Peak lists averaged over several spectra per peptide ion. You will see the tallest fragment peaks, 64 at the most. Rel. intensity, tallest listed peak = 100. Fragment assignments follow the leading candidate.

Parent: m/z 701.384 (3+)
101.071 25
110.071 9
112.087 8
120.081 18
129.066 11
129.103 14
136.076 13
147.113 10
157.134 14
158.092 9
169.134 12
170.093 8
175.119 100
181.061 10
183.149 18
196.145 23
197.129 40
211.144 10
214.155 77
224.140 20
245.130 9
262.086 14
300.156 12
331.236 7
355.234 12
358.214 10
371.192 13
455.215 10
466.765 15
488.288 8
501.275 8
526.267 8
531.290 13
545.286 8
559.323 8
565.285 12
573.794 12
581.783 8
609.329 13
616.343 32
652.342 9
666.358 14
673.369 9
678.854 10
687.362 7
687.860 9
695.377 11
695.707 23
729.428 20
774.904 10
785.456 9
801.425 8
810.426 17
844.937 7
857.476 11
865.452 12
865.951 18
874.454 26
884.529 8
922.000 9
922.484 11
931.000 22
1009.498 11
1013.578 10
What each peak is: {"175.119": "y1", "214.155": "a2", "616.343": "y6", "874.454": "y17^2", "101.071": "a1", "695.707": "parent-NH3^3", "931.000": "y18^2", "224.140": "b2-H2O", "729.428": "y7", "865.951": "y17-NH3^2", "810.426": "y16^2", "865.452": "y17-H2O^2", "355.234": "b3", "300.156": "y6-NH3^2", "695.377": "parent-H2O^3", "922.484": "y18-NH3^2", "857.476": "y8", "129.066": "int GA", "774.904": "y15^2", "1013.578": "y10", "922.000": "y18-H2O^2", "158.092": "y1-NH3", "112.087": "immonium R-NH3", "581.783": "y11-H2O^2", "801.425": "y16-H2O^2", "559.323": "y5", "488.288": "y4"}
Peptide candidates:
1) QLIQAALALEGVQLGAALER with a potassium ion in place of a proton (+37.956 Da) (unlocalised) (0.99)
Source protein: 4-hydroxy-tetrahydrodipicolinate reductase (dapB, P04036)
Protein positions: 20-39
Organism: Escherichia coli

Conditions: This sample is of Escherichia coli origin. Peptide fragmentation: HCD.